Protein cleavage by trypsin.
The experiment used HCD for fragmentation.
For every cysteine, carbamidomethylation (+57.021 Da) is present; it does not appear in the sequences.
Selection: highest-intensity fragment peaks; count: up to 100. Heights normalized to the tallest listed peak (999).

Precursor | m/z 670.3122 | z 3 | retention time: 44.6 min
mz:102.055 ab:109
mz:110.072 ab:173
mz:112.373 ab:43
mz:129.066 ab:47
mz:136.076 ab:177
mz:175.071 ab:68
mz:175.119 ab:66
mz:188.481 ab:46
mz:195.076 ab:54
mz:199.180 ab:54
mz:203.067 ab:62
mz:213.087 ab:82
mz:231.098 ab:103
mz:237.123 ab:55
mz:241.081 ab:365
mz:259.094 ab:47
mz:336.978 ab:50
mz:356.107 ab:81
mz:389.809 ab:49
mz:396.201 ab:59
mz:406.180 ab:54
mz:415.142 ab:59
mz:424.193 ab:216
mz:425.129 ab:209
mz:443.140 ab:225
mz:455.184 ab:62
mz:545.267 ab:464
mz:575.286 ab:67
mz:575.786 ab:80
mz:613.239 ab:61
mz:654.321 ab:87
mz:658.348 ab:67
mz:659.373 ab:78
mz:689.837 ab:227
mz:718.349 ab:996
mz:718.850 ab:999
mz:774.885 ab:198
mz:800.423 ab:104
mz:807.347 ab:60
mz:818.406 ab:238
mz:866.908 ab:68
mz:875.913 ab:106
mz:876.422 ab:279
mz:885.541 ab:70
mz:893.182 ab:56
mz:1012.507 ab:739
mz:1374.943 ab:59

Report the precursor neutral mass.
Computed: 2007.915 Da. Method: (m/z − 1.00728) × 3.

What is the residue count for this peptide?
Peptide length = 20 residues.

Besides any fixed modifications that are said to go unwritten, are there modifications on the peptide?
None.

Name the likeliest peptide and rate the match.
{"EEDSLGAGTHPDAAIPSGER": "99%"}

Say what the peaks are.
m/z 175.119: y1 +R
m/z 545.267: y5
m/z 658.348: y6 +I
m/z 800.423: y8 +AA
m/z 1012.507: y10 +PD
m/z 575.286: y11 2+ +H
m/z 654.321: y13 2+ +GT
m/z 689.837: y14 2+ +A
m/z 718.349: y15 2+ +G
m/z 774.885: y16 2+ +L
m/z 818.406: y17 2+ +S
m/z 875.913: y18 2+ +D
m/z 259.094: b2 +EE
m/z 866.908: y18-H2O 2+
m/z 241.081: b2-H2O
m/z 356.107: b3-H2O
m/z 443.140: b4-H2O
m/z 613.239: b6-H2O
m/z 102.055: a1
m/z 231.098: a2
m/z 129.066: internal GA
m/z 175.071: internal DS-CO
m/z 203.067: internal DS
m/z 213.087: internal PD
m/z 110.072: imm(H)
m/z 575.786: y11 2+ isotope
m/z 718.850: y15 2+ isotope

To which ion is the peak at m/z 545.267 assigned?
The m/z 545.267 peak is y5, meaning the last 5 residues (PSGER), charge 1+.

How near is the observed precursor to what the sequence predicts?
Using the theoretical m/z of 670.3117, one obtains an error of +0.7 ppm.

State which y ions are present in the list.
y1, y5, y6, y8, y10, y11, y13, y14, y15, y16, y17 and y18.